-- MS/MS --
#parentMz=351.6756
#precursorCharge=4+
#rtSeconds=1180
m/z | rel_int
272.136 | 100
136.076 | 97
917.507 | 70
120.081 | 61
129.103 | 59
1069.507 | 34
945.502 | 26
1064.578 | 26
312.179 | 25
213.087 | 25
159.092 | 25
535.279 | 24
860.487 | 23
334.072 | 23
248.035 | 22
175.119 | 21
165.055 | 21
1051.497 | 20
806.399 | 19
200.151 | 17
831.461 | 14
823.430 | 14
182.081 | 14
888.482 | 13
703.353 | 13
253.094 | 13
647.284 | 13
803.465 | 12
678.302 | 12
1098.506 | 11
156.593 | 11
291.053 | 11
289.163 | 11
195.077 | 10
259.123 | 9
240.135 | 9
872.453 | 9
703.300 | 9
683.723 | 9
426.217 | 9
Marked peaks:
182.081 → y1
272.136 → b2
426.217 → b6 2+
136.076 → Y immonium
159.092 → W immonium
First choice: RDQKWHDKQY [0.90]
PTMs: none
Elemental formula: C62H90N20O18
Calculated monoisotopic mass: 1402.6742 Da
Share of listed intensity explained: 25%
Cleavages seen: 3 of 9
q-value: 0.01
From protein: Small ribosomal subunit protein uS12 (RPS23, P62266)
Protein positions: 18-27
Protein's organism: Homo sapiens
Residues whose order the peaks leave open: R1-D2, Q3-H6, D7-Q9

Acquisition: Sample: Homo sapiens. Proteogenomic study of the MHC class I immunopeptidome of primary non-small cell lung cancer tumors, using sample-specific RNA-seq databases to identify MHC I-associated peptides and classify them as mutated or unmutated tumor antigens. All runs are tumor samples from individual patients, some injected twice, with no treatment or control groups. Recorded for this sample: material: lung tumor tissue; clinical group: non-small cell lung carcinoma; extract: MHC class I immunoprecipitation (W6/32), eluted peptides. Digestion enzyme: none used. The measurements were made on orbitrap.